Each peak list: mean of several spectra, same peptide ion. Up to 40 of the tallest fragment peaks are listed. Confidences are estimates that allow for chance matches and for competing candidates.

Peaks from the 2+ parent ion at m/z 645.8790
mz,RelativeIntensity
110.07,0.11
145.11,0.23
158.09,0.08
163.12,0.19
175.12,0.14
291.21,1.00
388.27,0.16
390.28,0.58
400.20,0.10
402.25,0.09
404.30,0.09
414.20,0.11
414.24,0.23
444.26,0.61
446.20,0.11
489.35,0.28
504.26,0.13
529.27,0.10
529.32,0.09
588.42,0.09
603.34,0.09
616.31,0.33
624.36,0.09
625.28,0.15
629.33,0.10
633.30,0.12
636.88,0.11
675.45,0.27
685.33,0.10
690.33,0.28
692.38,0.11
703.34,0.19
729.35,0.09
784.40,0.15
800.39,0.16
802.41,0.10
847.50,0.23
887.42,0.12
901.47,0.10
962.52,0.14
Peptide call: (itraq4)-ALDGDSVVVK(itraq4) (0.99)
Chemical formula: C51[13C]6H99N13[15N]2O18
Theoretical neutral mass: 1289.7435 Da
Residues the ladder does not order: A1-L2, G4-D5
Peaks accounted for: whole tag = 145.11; y1 = 291.21; y2 = 390.28; b3 = 444.26; y3 = 489.35; y4 = 588.42; b5 = 616.31; y5 = 675.45; b6-H2O = 685.33; b6 = 703.34; b7-H2O = 784.40; b7 = 802.41; y7 = 847.50; b8 = 901.47; y8 = 962.52

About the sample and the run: Sample source (organism): Plasmodium falciparum. Frag. method: HCD.